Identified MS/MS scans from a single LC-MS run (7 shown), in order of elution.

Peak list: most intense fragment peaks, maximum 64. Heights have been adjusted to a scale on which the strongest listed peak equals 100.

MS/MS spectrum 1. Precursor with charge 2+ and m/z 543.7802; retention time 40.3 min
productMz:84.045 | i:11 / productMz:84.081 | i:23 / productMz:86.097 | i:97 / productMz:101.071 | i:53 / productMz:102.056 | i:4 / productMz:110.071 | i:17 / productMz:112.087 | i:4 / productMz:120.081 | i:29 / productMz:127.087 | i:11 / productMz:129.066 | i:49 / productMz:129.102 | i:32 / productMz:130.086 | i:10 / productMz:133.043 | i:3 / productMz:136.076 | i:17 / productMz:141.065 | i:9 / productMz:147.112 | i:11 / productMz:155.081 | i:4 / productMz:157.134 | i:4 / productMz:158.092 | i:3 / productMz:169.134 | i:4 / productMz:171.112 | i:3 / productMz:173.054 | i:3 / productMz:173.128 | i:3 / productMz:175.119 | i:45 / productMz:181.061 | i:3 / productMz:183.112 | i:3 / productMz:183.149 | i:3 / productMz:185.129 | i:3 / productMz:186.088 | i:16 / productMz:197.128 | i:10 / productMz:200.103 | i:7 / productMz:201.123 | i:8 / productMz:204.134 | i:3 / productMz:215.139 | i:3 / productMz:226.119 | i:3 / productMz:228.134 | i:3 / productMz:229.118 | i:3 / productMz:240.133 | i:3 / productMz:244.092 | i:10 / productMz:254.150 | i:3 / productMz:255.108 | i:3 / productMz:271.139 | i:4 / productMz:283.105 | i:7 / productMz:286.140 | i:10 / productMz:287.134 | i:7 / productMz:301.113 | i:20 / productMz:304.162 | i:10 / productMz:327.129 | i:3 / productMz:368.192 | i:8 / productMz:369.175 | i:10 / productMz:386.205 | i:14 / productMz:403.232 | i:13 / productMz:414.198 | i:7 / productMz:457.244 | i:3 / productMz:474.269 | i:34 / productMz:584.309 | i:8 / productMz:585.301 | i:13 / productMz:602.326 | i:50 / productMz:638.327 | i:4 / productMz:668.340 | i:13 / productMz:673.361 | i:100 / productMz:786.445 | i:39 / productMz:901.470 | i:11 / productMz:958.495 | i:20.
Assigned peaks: 175.119 = y1 | 304.162 = y2 | 403.232 = y3 | 474.269 = y4 | 602.326 = y5 | 673.361 = y6 | 786.445 = y7 | 901.470 = y8 | 958.495 = y9 | 129.066 = b2 | 186.088 = b3 | 301.113 = b4 | 414.198 = b5 | 287.134 = y2-NH3 | 386.205 = y3-NH3 | 457.244 = y4-NH3 | 584.309 = y5-H2O | 585.301 = y5-NH3 | 283.105 = b4-H2O | 101.071 = a2 | 158.092 = a3 | 157.134 = int(LA-CO) | 171.112 = int(AV) | 173.054 = int(GD) | 185.129 = int(LA) | 200.103 = int(AQ) | 201.123 = int(DL-CO) | 229.118 = int(DL) | 244.092 = int(AGD) | 271.139 = int(AQA) | 286.140 = int(GDL) | 84.045 = imm(E-H2O) | 86.097 = imm(L/I) | 102.056 = imm(E) | 112.087 = imm(R-NH3)
Candidates, best first:
* GAGDLAQAVER, 0.99
Monoisotopic mass: 1085.5465 Da; Bonds covered: 9 of 10; Precursor neutral mass: 1085.546 Da

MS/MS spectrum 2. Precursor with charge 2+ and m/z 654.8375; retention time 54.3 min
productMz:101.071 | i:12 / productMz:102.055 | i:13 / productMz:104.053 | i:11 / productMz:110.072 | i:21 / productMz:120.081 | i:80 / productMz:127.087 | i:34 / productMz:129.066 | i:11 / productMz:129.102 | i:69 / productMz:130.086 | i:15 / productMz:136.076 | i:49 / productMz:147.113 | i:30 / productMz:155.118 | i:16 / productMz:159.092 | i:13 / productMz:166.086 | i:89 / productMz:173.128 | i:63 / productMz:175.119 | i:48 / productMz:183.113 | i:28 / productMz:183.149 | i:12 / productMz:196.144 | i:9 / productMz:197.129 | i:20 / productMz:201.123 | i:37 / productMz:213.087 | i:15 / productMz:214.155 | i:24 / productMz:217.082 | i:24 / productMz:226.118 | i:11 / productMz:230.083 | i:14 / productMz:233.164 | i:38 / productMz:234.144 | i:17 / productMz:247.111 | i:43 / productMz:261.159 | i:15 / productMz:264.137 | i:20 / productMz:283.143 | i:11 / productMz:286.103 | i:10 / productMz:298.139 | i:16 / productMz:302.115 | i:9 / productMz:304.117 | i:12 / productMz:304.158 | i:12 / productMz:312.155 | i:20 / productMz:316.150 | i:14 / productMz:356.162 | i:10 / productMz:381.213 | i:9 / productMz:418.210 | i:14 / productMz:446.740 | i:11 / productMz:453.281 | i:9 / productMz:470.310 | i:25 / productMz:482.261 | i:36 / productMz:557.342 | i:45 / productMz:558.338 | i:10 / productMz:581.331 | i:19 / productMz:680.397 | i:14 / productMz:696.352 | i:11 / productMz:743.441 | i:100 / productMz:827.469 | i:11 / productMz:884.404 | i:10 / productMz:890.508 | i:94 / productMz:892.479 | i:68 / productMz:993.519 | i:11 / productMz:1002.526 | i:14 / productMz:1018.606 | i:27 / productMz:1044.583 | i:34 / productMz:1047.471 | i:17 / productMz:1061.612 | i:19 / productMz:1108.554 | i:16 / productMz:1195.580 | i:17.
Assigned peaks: 147.113 = y1 | 234.144 = y2 | 381.213 = y3 | 482.261 = y4 | 581.331 = y5 | 680.397 = y6 | 892.479 = y8 | 446.740 = y8^2+ | 993.519 = y9 | 1108.554 = y10 | 1195.580 = y11 | 201.123 = b2 | 316.150 = b3 | 129.102 = y1-H2O | 130.086 = y1-NH3 | 183.113 = b2-H2O | 298.139 = b3-H2O | 173.128 = a2 | 312.155 = int(PDV) | 120.081 = imm(F)
Candidates, best first:
* LSDTPDVVTFSK, 0.99
Monoisotopic mass: 1307.6609 Da; Bonds covered: 10 of 11; Precursor neutral mass: 1307.660 Da

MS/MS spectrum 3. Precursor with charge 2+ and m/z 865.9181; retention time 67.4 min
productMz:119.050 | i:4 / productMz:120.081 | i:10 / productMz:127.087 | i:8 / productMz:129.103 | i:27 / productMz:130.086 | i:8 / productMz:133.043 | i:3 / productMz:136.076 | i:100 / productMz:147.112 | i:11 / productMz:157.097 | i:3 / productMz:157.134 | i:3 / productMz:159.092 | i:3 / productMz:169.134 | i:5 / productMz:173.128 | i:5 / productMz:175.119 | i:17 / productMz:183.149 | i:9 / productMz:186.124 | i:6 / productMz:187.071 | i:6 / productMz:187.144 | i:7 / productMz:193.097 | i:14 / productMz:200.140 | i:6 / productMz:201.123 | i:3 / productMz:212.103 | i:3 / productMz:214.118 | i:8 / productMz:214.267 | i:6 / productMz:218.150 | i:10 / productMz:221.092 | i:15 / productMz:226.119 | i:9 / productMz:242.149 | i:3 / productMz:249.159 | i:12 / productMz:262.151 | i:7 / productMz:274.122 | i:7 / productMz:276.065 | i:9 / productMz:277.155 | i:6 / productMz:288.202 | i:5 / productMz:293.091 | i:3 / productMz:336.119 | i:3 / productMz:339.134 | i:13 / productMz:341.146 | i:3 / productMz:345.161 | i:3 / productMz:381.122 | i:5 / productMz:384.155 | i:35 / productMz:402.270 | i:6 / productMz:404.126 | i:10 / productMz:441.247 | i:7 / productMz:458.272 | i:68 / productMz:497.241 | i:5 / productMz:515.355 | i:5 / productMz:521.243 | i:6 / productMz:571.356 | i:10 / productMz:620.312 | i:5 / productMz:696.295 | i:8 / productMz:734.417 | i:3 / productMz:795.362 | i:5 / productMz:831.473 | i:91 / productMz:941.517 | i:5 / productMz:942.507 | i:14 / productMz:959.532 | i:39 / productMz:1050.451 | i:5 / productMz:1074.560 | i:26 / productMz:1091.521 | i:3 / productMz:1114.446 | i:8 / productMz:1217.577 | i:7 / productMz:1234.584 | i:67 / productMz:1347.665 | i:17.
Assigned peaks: 175.119 = y1 | 262.151 = y2 | 458.272 = y4 | 571.356 = y5 | 734.417 = y6 | 831.473 = y7 | 959.532 = y8 | 1074.560 = y9 | 1234.584 = y10 | 1347.665 = y11 | 221.092 = b2 | 384.155 = b3 | 497.241 = b4 | 441.247 = y4-NH3 | 941.517 = y8-H2O | 942.507 = y8-NH3 | 193.097 = a2 | 226.119 = int(QP) | 249.159 = int(YI-CO) | 274.122 = int(IC(+57.02)) | 276.065 = int(C(+57.02)D) | 277.155 = int(YI) | 341.146 = int(DQP) | 404.126 = int(C(+57.02)DQ) | 133.043 = imm(C(cam)) | 136.076 = imm(Y)
Candidates, best first:
* GYYIC(+57.02)DQPYLPVSR, 0.99
Monoisotopic mass: 1729.8134 Da; Bonds covered: 11 of 13; Precursor neutral mass: 1729.822 Da

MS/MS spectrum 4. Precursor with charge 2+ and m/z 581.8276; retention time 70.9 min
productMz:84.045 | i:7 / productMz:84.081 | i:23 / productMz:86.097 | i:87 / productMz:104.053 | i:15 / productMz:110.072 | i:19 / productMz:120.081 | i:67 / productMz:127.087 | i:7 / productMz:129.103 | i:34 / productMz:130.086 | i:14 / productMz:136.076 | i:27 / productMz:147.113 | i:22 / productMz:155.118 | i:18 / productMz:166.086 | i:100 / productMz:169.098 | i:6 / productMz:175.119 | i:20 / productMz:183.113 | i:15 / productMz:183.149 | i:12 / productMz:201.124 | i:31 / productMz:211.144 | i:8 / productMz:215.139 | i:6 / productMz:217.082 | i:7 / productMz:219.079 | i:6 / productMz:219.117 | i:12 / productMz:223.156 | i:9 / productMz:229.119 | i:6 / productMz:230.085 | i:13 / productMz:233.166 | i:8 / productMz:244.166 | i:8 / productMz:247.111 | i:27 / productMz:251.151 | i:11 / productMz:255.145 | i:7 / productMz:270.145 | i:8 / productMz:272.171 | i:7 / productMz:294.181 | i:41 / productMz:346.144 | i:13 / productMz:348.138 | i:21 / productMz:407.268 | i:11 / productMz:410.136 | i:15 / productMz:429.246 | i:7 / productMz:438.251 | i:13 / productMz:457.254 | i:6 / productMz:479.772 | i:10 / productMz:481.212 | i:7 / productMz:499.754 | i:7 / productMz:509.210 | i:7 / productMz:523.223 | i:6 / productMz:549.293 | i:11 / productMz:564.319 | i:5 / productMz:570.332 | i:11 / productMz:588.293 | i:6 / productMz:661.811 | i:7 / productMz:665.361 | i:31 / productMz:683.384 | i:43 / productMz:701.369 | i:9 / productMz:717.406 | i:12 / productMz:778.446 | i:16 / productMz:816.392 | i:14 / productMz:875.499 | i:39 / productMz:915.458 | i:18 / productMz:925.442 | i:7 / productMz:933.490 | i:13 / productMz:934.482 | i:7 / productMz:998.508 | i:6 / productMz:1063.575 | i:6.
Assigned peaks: 175.119 = y1 | 564.319 = y4 | 665.361 = y5 | 778.446 = y6 | 875.499 = y7 | 438.251 = y7^2+ | 1063.575 = y9 | 429.246 = y7-H2O^2+ | 479.772 = y8-H2O^2+ | 169.098 = b2-H2O | 270.145 = b3-H2O | 84.045 = imm(E-H2O) | 86.097 = imm(L/I) | 120.081 = imm(F)
Candidates, best first:
* VSTPLTEFIR, 0.98
Monoisotopic mass: 1161.6394 Da; Bonds covered: 6 of 9; Precursor neutral mass: 1161.641 Da
Probable co-eluting peptide: VM(+15.99)VDMYIFK (2+), giving 147.113 = y1 | 247.111 = b2 | 294.181 = y2 | 407.268 = y3 | 570.332 = y4 | 701.369 = y5 | 816.392 = y6 | 915.458 = y7

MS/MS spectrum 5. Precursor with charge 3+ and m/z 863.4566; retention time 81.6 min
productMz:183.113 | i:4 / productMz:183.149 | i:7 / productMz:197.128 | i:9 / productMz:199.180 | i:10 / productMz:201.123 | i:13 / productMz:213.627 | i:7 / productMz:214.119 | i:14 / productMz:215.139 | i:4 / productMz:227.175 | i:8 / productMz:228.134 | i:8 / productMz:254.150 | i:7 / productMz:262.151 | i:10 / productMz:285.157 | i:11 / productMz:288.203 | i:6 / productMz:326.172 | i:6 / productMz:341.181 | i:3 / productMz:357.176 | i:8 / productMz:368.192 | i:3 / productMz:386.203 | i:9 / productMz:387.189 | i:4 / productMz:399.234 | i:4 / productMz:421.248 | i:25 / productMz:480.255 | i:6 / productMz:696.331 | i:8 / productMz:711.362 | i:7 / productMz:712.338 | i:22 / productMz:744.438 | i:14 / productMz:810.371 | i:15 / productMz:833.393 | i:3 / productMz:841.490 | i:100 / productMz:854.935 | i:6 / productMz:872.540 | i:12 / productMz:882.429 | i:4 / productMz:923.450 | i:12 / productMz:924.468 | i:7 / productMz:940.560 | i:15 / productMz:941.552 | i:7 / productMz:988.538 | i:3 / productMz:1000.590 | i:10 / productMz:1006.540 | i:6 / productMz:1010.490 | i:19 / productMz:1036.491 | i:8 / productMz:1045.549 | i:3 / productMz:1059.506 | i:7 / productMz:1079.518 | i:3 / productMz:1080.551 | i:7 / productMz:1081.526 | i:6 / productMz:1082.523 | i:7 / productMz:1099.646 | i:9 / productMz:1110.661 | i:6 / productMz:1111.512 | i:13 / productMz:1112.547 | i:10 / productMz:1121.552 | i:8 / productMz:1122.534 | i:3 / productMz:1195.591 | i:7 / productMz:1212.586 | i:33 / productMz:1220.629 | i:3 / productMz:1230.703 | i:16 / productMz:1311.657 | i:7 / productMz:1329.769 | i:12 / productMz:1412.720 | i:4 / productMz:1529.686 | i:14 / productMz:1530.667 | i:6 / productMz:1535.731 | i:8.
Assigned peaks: 480.255 = y4 | 696.331 = y6 | 810.371 = y7 | 923.450 = y8 | 1010.490 = y9 | 1212.586 = y11 | 1311.657 = y12 | 1412.720 = y13 | 214.119 = b2 | 285.157 = b3 | 386.203 = b4 | 711.362 = b7 | 1006.540 = b10 | 368.192 = b4-H2O | 988.538 = b10-H2O | 326.172 = int(PVE)
Candidates, best first:
* VNATPVEPVVVATVTTSLNSEASFR, 0.99
Monoisotopic mass: 2587.3493 Da; Bonds covered: 13 of 24; Precursor neutral mass: 2587.348 Da

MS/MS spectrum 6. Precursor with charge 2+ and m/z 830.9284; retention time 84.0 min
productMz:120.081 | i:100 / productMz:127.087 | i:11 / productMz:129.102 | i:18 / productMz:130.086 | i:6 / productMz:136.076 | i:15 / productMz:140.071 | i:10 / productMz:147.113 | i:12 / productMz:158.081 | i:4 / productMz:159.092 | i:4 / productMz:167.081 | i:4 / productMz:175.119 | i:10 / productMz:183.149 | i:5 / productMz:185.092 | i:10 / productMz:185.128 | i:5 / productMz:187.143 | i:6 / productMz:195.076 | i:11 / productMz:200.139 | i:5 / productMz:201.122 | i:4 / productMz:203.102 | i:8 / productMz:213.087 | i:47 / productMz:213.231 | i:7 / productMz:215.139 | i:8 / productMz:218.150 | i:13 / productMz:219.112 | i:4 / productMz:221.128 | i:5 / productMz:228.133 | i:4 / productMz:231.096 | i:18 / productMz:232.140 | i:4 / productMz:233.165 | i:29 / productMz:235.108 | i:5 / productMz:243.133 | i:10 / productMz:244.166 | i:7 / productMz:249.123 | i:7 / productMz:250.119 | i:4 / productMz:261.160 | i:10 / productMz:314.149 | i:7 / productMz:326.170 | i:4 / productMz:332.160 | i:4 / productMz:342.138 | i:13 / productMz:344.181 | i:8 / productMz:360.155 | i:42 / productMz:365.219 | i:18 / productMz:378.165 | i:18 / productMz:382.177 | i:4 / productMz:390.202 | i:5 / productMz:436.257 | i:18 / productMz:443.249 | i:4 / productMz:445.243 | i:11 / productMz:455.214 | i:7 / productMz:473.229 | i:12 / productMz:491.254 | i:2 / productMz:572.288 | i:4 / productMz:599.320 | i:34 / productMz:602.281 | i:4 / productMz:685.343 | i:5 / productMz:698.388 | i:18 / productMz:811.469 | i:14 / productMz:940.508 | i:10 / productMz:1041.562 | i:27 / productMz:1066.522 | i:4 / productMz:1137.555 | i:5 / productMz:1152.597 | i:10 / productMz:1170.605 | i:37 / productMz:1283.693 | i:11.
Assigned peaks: 147.113 = y1 | 218.150 = y2 | 365.219 = y3 | 436.257 = y4 | 599.320 = y5 | 698.388 = y6 | 811.469 = y7 | 940.508 = y8 | 1041.562 = y9 | 1170.605 = y10 | 1283.693 = y11 | 231.096 = b2 | 378.165 = b3 | 491.254 = b4 | 129.102 = y1-H2O | 130.086 = y1-NH3 | 200.139 = y2-H2O | 201.122 = y2-NH3 | 1152.597 = y10-H2O | 213.087 = b2-H2O | 360.155 = b3-H2O | 602.281 = b5-H2O | 203.102 = a2 | 215.139 = int(IE-CO) | 219.112 = int(AF) | 221.128 = int(TF-CO) | 233.165 = int(FI-CO) | 235.108 = int(YA) | 243.133 = int(IE) | 249.123 = int(TF) | 261.160 = int(FI) | 326.170 = int(IET-H2O) | 344.181 = int(IET) | 382.177 = int(YAF) | 390.202 = int(FIE) | 443.249 = int(TELV) | 120.081 = imm(F) | 136.076 = imm(Y)
Candidates, best first:
* ETFIETELVYAFAK, 0.99
Monoisotopic mass: 1659.8396 Da; Bonds covered: 12 of 13; Precursor neutral mass: 1659.842 Da

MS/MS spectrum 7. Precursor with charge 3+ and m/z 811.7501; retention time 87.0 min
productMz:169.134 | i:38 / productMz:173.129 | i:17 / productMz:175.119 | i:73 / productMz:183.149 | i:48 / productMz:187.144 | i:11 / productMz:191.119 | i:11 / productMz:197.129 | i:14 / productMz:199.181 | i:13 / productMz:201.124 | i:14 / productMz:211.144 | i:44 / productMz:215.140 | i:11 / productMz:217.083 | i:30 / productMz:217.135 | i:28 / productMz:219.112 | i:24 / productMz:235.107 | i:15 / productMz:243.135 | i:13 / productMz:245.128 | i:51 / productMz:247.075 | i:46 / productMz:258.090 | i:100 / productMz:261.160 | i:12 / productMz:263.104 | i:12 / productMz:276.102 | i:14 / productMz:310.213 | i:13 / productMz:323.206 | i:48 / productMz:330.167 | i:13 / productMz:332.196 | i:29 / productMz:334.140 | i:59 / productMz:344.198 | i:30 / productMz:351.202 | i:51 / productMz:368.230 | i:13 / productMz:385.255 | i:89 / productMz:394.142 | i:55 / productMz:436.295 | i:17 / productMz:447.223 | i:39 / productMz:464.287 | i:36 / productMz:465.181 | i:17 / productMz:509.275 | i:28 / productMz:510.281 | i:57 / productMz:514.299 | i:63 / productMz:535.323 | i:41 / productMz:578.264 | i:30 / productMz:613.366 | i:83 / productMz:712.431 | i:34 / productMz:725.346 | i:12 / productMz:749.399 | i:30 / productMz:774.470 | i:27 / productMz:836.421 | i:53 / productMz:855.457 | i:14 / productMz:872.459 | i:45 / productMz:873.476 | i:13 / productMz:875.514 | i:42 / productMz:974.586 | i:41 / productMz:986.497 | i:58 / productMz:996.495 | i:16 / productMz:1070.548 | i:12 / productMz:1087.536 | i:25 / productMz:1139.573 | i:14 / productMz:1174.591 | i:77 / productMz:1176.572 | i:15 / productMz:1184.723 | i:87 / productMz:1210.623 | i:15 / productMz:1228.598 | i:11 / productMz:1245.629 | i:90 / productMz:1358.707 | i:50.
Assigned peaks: 175.119 = y1 | 385.255 = y3 | 514.299 = y4 | 613.366 = y5 | 712.431 = y6 | 872.459 = y7 | 986.497 = y8 | 1174.591 = y10 | 1245.629 = y11 | 1358.707 = y12 | 247.075 = b2 | 394.142 = b3 | 465.181 = b4 | 578.264 = b5 | 368.230 = y3-NH3 | 1228.598 = y11-NH3 | 310.213 = int(PVL) | 332.196 = int(FAL) | 334.140 = int(DFA) | 351.202 = int(PGPV) | 447.223 = int(DFAL) | 464.287 = int(PGPVL) | 535.323 = int(PGPVLA)
Candidates, best first:
* MDFALFPGPVLASTNC(+57.02)VVEPLR, 0.99
Monoisotopic mass: 2432.2232 Da; Bonds covered: 14 of 21; Precursor neutral mass: 2432.228 Da

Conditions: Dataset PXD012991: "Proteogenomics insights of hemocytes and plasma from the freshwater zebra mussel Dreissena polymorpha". Sample organism: Dreissena polymorpha. Proteogenomic study of zebra mussel hemolymph combining RNA-seq-derived protein databases with shotgun proteomics to discover immune proteins in hemocytes and plasma. Four hemolymph-derived protein samples were analysed. The proteins were cleaved with trypsin. Spectrometer: Q Exactive.